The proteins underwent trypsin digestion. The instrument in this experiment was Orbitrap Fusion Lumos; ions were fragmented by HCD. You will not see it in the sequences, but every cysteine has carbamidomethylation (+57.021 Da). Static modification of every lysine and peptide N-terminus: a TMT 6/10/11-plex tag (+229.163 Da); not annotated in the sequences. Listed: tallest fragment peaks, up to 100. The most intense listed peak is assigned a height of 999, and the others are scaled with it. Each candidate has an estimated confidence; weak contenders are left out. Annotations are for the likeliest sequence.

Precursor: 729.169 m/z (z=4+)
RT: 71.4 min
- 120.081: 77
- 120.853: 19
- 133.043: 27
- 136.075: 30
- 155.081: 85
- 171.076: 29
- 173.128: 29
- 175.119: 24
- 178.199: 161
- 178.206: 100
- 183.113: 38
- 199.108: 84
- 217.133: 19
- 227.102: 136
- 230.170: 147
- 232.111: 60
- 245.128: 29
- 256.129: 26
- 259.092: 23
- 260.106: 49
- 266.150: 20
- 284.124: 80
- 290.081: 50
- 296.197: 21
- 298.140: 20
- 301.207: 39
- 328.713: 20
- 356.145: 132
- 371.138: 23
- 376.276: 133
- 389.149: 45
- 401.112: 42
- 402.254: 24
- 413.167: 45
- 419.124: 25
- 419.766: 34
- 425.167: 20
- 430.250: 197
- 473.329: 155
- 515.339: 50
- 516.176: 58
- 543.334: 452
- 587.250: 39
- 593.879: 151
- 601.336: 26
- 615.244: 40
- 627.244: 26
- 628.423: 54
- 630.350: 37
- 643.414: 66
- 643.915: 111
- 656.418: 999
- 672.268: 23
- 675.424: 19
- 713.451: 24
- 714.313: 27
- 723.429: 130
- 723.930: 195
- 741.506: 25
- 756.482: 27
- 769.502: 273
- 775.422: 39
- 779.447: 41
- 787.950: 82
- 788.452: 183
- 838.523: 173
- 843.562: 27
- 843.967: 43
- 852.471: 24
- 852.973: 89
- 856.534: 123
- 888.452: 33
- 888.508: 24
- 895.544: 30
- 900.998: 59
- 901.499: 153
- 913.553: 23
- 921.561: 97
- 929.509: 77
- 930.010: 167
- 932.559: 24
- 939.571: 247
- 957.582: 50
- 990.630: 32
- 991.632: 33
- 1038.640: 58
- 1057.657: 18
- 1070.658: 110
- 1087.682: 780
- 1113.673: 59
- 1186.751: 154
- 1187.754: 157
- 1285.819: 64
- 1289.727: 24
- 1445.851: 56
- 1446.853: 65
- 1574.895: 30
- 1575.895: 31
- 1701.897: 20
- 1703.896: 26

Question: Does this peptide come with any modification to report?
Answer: Negative.

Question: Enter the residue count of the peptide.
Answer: 22 amino acid residues.

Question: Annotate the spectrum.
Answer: 376.28 is y1, 473.33 is y2, 843.56 is y5, 990.63 is y6, 1087.68 is y7, 1186.75 is y8, 593.88 is y8++, 1285.82 is y9, 643.41 is y9++, 1445.85 is y10, 723.43 is y10++, 1574.90 is y11, 787.95 is y11++, 852.47 is y12++, 901.00 is y13++, 929.51 is y14++, 301.21 is b1, 430.25 is b2, 543.33 is b3, 656.42 is b4, 769.50 is b5, 856.53 is b6, 957.58 is b7, 1113.67 is b9, 713.45 is y4-NH3, 1070.66 is y7-NH3, 838.52 is b6-H2O, 939.57 is b7-H2O, 1038.64 is b8-H2O, 402.25 is a2, 515.34 is a3, 628.42 is a4, 741.51 is a5, 155.08 is int GP, 199.11 is int PE-CO, 217.13 is int PF-CO, 227.10 is int PE, 232.11 is int CV-CO, 245.13 is int PF, 259.09 is int EE, 260.11 is int CV, 284.12 is int GPE, 290.08 is int EC, 296.20 is int VVP, 356.15 is int PEE, 371.14 is int ECV-H2O, 389.15 is int ECV, 401.11 is int EEC-H2O, 413.17 is int GPEE, 419.12 is int EEC, 516.18 is int PEEC, 615.24 is int PEECV, 714.31 is int PEECVV, 120.08 is imm. F, 133.04 is imm. C(cam), 230.17 is intact tag, 723.93 is y10++ 13C, 930.01 is y14++ 13C, 991.63 is y6 13C, 1187.75 is y8 13C, 1446.85 is y10 13C, 1575.90 is y11 13C

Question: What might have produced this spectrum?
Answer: AELLISTVGPEECVVPFLTRPK (99%)

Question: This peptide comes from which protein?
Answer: Methionine--tRNA ligase, cytoplasmic (Mars1, Q68FL6), residues 26 to 47.

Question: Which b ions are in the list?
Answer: b1, b2, b3, b4, b5, b6, b7 and b9.

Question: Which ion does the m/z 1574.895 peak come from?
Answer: mz=1574.895; ion=y11; description=the last 11 residues (ECVVPFLTRPK), charge 1+